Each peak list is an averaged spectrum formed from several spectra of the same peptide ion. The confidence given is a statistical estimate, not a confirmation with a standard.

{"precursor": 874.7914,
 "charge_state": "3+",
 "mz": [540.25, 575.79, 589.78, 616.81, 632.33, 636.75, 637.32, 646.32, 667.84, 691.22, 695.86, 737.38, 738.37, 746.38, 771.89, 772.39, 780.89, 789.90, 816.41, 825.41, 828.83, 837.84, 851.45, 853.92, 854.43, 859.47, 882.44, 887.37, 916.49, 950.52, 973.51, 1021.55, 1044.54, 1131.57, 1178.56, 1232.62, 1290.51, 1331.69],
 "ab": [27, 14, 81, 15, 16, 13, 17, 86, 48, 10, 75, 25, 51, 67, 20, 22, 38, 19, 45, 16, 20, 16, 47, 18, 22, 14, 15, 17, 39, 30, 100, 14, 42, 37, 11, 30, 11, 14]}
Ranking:
  FLAQHHMVDVIVTSAGGIEEDLIK (probable, 90%)
Mods: none
Molecular formula: C117H188N30O36S
Monoisotopic mass: 2621.3523 Da
Intensity explained: 71%
Matched peaks: y6 (746.38), y7 (859.47), y8 (916.49), y9 (973.51), y10 (1044.54), y11 (1131.57), y12 (1232.62), y12++ (616.81), y13 (1331.69), b9++ (540.25), b10 (1178.56), b10++ (589.78), b11++ (646.32), b12++ (695.86), b14++ (789.90), b15++ (825.41), b16++ (853.92), b17++ (882.44), b11-H2O++ (637.32), b13-H2O++ (737.38), b14-H2O++ (780.89), b15-H2O++ (816.41), b16++ isotope (854.43)

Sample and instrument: Derived from Zea mays. Fragmentation was carried out by CID.